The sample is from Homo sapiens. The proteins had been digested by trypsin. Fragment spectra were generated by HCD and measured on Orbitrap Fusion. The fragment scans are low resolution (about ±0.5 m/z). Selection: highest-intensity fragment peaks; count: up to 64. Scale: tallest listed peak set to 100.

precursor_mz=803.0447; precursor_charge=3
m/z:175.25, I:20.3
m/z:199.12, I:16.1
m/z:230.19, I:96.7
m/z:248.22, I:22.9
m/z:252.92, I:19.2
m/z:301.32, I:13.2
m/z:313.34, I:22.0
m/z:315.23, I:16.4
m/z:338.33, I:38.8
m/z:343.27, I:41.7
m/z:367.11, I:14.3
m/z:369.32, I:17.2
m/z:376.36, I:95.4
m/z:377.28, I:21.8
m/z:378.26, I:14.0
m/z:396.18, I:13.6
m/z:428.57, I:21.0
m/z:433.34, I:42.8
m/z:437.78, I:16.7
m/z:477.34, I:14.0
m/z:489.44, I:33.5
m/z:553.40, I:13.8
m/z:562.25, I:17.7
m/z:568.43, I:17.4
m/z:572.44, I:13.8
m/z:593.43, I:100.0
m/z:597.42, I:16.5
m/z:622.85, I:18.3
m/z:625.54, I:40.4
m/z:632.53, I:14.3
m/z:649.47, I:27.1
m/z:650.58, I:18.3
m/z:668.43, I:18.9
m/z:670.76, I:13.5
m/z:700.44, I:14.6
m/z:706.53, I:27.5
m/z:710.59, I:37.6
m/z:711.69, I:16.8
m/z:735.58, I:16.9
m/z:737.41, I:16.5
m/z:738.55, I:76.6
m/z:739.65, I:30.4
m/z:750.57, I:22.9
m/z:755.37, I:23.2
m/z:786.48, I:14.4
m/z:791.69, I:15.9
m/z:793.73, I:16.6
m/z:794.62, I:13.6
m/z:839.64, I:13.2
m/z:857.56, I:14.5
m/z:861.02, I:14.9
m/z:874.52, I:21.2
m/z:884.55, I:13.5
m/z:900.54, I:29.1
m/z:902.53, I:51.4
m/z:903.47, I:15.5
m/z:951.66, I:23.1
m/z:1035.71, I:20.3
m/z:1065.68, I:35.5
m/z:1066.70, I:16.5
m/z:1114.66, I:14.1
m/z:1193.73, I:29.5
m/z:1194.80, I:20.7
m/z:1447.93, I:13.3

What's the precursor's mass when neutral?
In daltons, 2406.112, from (m/z − 1.00728) × 3.

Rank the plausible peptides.
[TMT6plex]-HDADSFYQFSC[Carbamidomethyl]NIC[Carbamidomethyl]GK[TMT6plex], 99%

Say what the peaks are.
{"y(1)": 376.36, "y(1) iso1": 377.28, "y(2)": 433.34, "b(3)": 553.40, "y(3)": 593.43, "b(8)^2": 597.42, "b(4)": 668.43, "b(9)^2": 670.76, "y(4)": 706.53, "b(5)-H2O": 737.41, "b(5)": 755.37, "a(6)": 874.52, "b(6)-H2O": 884.55, "b(6)": 902.53, "b(6) iso1": 903.47, "b(7)": 1065.68, "b(7) iso1": 1066.70, "b(8)": 1193.73, "b(8) iso1": 1194.80}